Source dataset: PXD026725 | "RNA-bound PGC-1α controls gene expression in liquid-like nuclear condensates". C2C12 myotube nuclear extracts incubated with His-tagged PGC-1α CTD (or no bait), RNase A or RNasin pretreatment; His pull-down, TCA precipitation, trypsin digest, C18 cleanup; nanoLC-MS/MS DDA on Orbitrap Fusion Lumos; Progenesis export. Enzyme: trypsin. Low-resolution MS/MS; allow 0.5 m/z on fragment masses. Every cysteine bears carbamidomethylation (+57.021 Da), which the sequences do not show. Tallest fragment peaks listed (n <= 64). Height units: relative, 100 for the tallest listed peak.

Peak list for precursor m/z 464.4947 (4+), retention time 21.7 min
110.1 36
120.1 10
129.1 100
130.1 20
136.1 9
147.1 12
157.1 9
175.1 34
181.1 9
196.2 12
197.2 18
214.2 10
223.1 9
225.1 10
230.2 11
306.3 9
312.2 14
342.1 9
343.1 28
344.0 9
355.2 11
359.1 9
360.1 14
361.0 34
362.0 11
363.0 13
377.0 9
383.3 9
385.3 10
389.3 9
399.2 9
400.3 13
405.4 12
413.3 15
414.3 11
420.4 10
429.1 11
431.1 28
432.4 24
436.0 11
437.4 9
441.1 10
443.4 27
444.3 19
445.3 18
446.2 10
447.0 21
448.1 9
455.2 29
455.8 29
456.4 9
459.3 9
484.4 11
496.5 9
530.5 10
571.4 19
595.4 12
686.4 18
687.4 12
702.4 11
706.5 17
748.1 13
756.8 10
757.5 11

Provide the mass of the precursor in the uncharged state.
Mass (neutral) 1853.950 Da, computed as (m/z − 1.00728) × 4.

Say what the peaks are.
| m/z | ion |
|---|---|
| 175.1 | y1 |
| 312.2 | y2 |
| 413.3 | y3 |
| 484.4 | y4 |
| 571.4 | y5 |
| 686.4 | y6 |
| 706.5 | y12^2+ |
| 756.8 | y13^2+ |
| 230.2 | b2 |
| 110.1 | imm H |
| 120.1 | imm F |

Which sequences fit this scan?
TKLTFRPHSTDSATHR
How sure: 99%
Also possible: nothing close

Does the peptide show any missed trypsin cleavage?
1, on the C-terminal side of K2.

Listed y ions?
y1, y2, y3, y4, y5, y6, y12 and y13.

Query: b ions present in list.
b2.

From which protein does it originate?
RNA polymerase-associated protein LEO1 (Leo1, Q5XJE5), residues 488 to 503.